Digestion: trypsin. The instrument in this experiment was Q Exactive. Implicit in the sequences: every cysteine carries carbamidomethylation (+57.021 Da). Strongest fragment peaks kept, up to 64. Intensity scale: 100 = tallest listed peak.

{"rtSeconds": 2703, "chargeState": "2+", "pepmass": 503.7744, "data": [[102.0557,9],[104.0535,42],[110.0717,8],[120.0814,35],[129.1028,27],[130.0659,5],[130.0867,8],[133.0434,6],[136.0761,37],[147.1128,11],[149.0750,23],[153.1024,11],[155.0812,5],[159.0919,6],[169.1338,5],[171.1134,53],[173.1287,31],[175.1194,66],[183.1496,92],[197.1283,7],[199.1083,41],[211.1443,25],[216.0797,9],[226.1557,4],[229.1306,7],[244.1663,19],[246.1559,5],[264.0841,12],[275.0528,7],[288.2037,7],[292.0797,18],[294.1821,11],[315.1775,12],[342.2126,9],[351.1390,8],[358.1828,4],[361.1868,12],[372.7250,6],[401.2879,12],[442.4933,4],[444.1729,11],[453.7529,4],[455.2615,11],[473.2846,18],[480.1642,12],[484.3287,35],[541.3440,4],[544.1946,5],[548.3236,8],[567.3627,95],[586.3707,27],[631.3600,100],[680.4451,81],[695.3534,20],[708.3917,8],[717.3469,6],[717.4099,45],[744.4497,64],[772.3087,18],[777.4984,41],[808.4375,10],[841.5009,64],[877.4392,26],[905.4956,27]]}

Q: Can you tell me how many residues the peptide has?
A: Residue count: 8.

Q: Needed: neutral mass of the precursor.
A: It is 1005.534 Da, since (m/z − 1.00728) × 2 gives that value.

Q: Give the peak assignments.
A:
- 104.0535: Imm-M
- 171.1134: a2
- 175.1194: y1
- 199.1083: b2
- 288.2037: y2
- 294.1821: b3-H2O
- 358.1828: internal-PIM(+15.99)
- 401.2879: y3
- 484.3287: y4-CH4SO
- 548.3236: y4
- 631.3600: y5-CH4SO
- 695.3534: y5
- 744.4497: y6-CH4SO
- 808.4375: y6
- 841.5009: y7-CH4SO
- 905.4956: y7

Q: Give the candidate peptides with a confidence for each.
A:
- TPIM(+15.99)M(+15.99)LLR, firm, 99%
Further peaks fit a co-eluting peptide: MCMLNIAR (2+), giving y2 246.1559, b2 292.0797, y4 473.2846, y5 586.3707, y6 717.4099, y7 877.4392